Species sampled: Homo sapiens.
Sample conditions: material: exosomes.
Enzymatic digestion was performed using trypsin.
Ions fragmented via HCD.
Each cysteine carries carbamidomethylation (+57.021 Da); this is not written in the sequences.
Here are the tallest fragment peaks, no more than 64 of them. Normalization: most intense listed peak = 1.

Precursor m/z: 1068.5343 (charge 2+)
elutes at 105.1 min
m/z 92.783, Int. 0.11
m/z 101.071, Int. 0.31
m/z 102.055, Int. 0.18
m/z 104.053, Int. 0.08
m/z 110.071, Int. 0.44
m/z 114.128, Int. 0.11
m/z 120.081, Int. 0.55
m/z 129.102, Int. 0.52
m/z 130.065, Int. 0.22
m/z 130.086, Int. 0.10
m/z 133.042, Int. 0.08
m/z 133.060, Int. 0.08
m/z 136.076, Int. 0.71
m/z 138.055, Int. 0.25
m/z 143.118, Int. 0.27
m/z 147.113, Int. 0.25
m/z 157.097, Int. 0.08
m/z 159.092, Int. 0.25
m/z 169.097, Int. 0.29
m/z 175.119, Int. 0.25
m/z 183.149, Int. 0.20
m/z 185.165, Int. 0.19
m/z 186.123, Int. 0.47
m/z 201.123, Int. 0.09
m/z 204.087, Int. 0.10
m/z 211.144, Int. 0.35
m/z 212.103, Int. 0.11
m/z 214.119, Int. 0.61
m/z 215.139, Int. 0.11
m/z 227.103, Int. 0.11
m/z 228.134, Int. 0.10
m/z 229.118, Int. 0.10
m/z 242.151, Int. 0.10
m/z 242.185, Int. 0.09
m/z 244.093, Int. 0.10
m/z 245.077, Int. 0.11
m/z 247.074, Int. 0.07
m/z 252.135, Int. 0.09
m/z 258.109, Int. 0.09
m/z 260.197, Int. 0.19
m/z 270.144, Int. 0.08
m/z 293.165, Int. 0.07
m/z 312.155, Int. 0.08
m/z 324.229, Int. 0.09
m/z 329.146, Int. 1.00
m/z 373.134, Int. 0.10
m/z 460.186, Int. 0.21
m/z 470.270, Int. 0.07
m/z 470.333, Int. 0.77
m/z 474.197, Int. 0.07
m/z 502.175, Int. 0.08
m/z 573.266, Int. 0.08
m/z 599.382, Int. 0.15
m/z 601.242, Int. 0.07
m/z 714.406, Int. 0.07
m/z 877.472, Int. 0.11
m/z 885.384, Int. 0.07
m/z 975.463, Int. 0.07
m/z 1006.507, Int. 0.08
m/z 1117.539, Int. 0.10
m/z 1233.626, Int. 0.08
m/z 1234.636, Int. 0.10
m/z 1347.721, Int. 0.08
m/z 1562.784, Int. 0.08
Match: NVDMLSELVQEYDEPILK selected as M+1, 90%
Modifications: none | Chemical formula: C94H151N21O33S | Calculated mass: 2134.0504 Da | Explained intensity: 61% | Source protein: Nucleosome assembly protein 1-like 4 (NAP1L4, Q99733) | Protein positions: 169-186 | Taxon: Homo sapiens | Neutral mass: 2135.054 Da (M+1 peak) | Residues the ladder does not order: N1-V2, S6-L8, V9-Q10, P15-I16
Peak labels: 101.07 [imm. Q], 102.06 [imm. E], 104.05 [imm. M], 129.10 [y1-H2O], 130.09 [y1-NH3], 136.08 [imm. Y], 147.11 [y1], 183.15 [int. PI-CO], 186.12 [a2], 201.12 [int. LS], 211.14 [int. PI], 214.12 [b2], 227.10 [int. EP], 228.13 [int. VQ], 242.19 [y2-H2O], 245.08 [int. DE], 247.07 [int. DM], 258.11 [int. QE], 260.20 [y2], 324.23 [int. PIL], 329.15 [b3], 460.19 [b4], 470.33 [y4], 573.27 [b5], 599.38 [y5], 714.41 [y6], 877.47 [y7], 1006.51 [y8], 1117.54 [y9-NH3], 1233.63 [y10], 1234.64 [y10 M+1], 1562.78 [y13]